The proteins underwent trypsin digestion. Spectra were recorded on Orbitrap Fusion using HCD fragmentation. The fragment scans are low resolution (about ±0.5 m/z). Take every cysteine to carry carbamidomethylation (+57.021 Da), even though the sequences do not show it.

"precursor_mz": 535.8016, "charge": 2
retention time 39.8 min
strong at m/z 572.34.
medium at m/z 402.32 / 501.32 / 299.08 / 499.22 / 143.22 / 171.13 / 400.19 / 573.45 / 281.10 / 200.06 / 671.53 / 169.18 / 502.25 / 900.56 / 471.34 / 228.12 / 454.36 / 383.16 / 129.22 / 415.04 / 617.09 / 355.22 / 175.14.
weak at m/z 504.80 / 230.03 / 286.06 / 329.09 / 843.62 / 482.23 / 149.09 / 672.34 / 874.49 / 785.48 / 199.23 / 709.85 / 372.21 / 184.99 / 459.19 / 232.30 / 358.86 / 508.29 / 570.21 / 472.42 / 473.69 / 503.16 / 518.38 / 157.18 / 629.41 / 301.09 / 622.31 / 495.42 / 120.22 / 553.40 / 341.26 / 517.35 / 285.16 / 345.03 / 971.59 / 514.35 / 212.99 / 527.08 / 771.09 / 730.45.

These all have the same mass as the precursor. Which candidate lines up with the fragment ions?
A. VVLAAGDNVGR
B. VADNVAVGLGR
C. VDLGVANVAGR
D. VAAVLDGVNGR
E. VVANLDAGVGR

(B)
Looking at matched b and y ions, we get 9 for A, 15 for B, 5 for C, 11 for D and 6 for E.

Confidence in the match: confident
Fragment ions:
143.22,a2
157.18,y1-H2O
171.13,b2
175.14,y1
232.30,y2
286.06,b3
372.21,a4
383.16,b4-NH3
400.19,b4
402.32,y4
482.23,b5-NH3
499.22,b5
501.32,y5
553.40,b6-NH3
570.21,b6
572.34,y6
573.45,y6 isotope
671.53,y7
672.34,y7 isotope
785.48,y8
900.56,y9
971.59,y10